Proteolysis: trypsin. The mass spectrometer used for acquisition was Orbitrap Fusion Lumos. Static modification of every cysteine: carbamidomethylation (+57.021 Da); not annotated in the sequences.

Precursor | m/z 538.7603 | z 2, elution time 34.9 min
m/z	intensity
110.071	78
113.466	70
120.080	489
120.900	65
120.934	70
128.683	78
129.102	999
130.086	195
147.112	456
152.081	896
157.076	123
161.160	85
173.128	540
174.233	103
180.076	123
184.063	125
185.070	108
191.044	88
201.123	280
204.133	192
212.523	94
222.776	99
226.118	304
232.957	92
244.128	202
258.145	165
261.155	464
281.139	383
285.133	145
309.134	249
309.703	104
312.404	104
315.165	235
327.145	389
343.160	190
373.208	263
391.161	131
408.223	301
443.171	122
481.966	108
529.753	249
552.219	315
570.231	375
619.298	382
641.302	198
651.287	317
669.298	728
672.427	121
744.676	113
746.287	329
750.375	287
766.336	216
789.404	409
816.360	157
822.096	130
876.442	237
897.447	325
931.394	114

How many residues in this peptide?
9 residues in total.

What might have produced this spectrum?
[+42.0106]-HFDGAVFNK
Chance of being right: 85%
Other possibilities: none of these (prob. 15%)

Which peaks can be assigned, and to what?
129.102	y_1-H2O
152.081	a_1
669.298	b_6
120.080	immonium F
261.155	y_2
147.112	y_1
327.145	b_2
570.231	b_5
897.447	y_8
651.287	b_6-H2O
552.219	b_5-H2O
408.223	y_3
750.375	y_7
309.134	b_2-H2O
529.753	precursor-H2O++
244.128	y_2-NH3
641.302	a_6
130.086	y_1-NH3
343.160	internal DGAV
816.360	b_7
391.161	internal FDGA
180.076	b_1
110.071	immonium H

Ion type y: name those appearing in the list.
y1, y2, y3, y7 and y8.